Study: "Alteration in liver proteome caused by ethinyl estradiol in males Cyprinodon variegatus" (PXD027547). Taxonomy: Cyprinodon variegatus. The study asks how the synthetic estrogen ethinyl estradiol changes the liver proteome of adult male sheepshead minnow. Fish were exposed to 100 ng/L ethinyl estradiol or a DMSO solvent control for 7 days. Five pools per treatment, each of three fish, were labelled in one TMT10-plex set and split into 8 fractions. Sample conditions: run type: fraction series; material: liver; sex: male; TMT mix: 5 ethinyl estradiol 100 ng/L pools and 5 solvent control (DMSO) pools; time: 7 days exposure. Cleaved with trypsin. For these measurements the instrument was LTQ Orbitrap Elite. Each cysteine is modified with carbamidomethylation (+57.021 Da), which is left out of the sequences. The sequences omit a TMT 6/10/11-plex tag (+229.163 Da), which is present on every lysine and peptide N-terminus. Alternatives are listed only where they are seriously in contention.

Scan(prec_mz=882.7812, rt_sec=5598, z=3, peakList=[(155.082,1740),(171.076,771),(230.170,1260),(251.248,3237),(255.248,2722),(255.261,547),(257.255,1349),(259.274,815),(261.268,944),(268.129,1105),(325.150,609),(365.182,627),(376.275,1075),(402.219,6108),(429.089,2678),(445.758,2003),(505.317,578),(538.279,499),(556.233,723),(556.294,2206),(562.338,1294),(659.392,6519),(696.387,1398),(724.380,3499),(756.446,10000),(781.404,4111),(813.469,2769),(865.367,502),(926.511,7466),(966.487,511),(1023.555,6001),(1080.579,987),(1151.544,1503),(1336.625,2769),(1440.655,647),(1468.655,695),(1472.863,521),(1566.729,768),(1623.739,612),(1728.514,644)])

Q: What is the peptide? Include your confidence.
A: GDPGPAGPSGEQGMVGPP[+15.9949]GPPGEK [99%]

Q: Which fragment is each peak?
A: internal-PG (155.082), internal-P[+15.9949]G (171.076), cleaved tag (230.170), internal-GPP[+15.9949] (268.129), internal-GPP[+15.9949]G (325.150), internal-PP[+15.9949]GP (365.182), y1 (376.275), b2 (402.219), y2 (505.317), b4-H2O (538.279), internal-PSGEQG (556.233), b4 (556.294), y3 (562.338), y4 (659.392), a6 (696.387), b6 (724.380), y5 (756.446), b7 (781.404), y6 (813.469), y7 (926.511), y8 (1023.555), y9 (1080.579), b11 (1151.544), b13 (1336.625), b15 (1566.729), b16 (1623.739)

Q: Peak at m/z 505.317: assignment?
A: What appears at m/z 505.317 is y2, namely the last 2 residues (EK), charge 1+.

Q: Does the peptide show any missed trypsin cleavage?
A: Missed cleavages: none.

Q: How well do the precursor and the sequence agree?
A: The calculated value is m/z 882.7793, and the resulting error is +2.1 ppm.